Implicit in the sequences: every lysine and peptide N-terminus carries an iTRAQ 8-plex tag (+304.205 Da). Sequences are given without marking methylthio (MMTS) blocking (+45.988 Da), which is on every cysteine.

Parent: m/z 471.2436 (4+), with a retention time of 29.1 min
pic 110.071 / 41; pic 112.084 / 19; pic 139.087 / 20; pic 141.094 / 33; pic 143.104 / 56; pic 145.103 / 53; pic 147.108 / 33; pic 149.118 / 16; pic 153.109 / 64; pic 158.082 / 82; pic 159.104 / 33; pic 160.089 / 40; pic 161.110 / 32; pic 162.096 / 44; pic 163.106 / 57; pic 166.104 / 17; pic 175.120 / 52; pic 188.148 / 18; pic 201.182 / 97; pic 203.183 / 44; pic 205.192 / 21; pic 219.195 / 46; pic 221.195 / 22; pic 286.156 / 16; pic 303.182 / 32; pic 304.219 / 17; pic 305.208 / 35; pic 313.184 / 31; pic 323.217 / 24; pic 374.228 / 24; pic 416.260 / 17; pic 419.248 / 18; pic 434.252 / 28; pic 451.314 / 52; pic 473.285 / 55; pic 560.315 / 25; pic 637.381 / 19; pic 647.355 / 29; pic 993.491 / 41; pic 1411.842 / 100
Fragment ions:
175.120 → y1+ +R
303.182 → y2+ +Q
416.260 → y3+ +L
473.285 → y4+ +G
560.315 → y5+ +S
647.355 → y6+ +S
993.491 → b7+
286.156 → y2-NH3+
Ranking:
  SSGGREDLESSGLQR | 99%
Mods: only the fixed ones
Chemical formula: C68[13C]7H128N25[15N]O30
Precursor mass error: -2.2 ppm
Matched intensity: 18%
Bond coverage: 7 of 14
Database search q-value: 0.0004
Protein: Jupiter microtubule associated homolog 1 (JPT1, Q9UK76)
Organism: Homo sapiens
Order taken from the database: S1-D7, L8-E9

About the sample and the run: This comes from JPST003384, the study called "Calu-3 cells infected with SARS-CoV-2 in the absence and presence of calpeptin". Sample origin: Homo sapiens. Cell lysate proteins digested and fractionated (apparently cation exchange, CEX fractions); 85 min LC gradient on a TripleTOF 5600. Conditions of this sample: strain: Calu-3; material: cells. Protein cleavage by trypsin. The experiment used TripleTOF 5600 as its mass spectrometer.